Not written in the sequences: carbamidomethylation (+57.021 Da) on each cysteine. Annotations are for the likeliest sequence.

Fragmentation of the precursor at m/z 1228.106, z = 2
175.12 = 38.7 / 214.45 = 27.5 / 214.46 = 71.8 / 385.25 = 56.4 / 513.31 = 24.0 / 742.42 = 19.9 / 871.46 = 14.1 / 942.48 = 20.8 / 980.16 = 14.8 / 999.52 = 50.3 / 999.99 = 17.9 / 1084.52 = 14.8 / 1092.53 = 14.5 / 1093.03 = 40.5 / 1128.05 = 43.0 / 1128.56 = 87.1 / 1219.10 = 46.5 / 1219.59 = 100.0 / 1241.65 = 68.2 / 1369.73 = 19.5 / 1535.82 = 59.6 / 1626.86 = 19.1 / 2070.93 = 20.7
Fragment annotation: 175.12 is y1, 385.25 is y3, 513.31 is y4, 742.42 is y6, 871.46 is y7, 999.52 is y8, 1128.56 is y9, 1241.65 is y10, 1369.73 is y11, 1626.86 is y13, 942.48 is y15++, 999.99 is y16++, 1092.53 is y18++, 1128.05 is y19++, 2070.93 is b18, 1084.52 is b19++, 1219.10 is precursor-H2O++, 1219.59 is precursor-NH3++
Peptide: SLAGQDQEEQKLEQETQQPLR (prob. 99%)
Formula: C101H167N31O40; Matched intensity: 76%; Cleavages seen: 15 of 20; Taxon: Mus musculus; Measured neutral mass: 2454.197 Da

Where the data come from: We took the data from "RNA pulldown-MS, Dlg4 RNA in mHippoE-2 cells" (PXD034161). Source organism: Mus musculus. The sample: strain: mHippoE-2; material: hippocampal cell line lysate; extract: RNA pulldown, streptavidin-agarose, biotin elution. The proteins had been digested by trypsin. The measurements were made on Q Exactive HF.